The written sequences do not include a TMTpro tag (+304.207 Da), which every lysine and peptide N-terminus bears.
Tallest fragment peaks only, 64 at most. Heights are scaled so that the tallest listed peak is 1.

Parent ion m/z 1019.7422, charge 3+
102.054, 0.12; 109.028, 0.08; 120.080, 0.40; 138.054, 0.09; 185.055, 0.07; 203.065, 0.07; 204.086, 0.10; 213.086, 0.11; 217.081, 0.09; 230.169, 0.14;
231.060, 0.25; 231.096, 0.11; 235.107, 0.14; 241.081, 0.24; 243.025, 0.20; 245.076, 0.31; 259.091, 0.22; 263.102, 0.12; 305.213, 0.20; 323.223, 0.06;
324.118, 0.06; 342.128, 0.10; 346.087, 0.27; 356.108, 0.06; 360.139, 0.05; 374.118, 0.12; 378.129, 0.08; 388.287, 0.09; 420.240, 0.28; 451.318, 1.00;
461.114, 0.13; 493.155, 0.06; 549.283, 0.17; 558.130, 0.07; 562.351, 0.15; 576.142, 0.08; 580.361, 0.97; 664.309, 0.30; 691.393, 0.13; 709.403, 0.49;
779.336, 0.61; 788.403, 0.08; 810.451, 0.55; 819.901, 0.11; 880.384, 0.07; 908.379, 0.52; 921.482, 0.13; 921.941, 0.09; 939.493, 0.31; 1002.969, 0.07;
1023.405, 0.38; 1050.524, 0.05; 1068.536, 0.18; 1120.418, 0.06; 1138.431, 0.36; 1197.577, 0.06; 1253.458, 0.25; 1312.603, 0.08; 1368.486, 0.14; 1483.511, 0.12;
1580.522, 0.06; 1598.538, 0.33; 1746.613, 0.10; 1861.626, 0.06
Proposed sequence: DEDDEDDDDDDFDEEETEEK
Reliability: 99%
Chemical formula: C110[13C]14H179N23[15N]4O62 | Calculated mass: 3056.2035 Da | Error: +0.4 ppm | Explained intensity: 88% | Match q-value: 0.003 | Peptide ends: one end was not made by the enzyme | Order not shown by the fragments: none
Peak annotations:
* 451.318 = y1
* 580.361 = y2
* 709.403 = y3
* 810.451 = y4
* 939.493 = y5
* 1068.536 = y6
* 1197.577 = y7
* 1312.603 = y8
* 420.240 = b1
* 549.283 = b2
* 664.309 = b3
* 779.336 = b4
* 908.379 = b5
* 1023.405 = b6
* 1138.431 = b7
* 1253.458 = b8
* 1368.486 = b9
* 1483.511 = b10
* 1598.538 = b11
* 562.351 = y2-H2O
* 691.393 = y3-H2O
* 921.482 = y5-H2O
* 1050.524 = y6-H2O
* 1120.418 = b7-H2O
* 1580.522 = b11-H2O
* 880.384 = a5
* 203.065 = internal DD-CO
* 213.086 = internal ET-H2O
* 217.081 = internal ED-CO
* 231.060 = internal DD
* 231.096 = internal ET
* 235.107 = internal DF-CO
* 241.081 = internal EE-H2O
* 245.076 = internal ED
* 259.091 = internal EE
* 263.102 = internal DF
* 342.128 = internal EET-H2O
* 346.087 = internal DDD
* 356.108 = internal DEE-H2O
* 360.139 = internal EET
* 374.118 = internal DEE
* 378.129 = internal DDF
* 461.114 = internal DDDD
* 493.155 = internal DDDF
* 102.054 = imm(E)
* 120.080 = imm(F)
* 305.213 = whole tag

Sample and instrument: Recorded for this sample: fraction: 1. Digestion protease: trypsin. The experiment used HCD for fragmentation.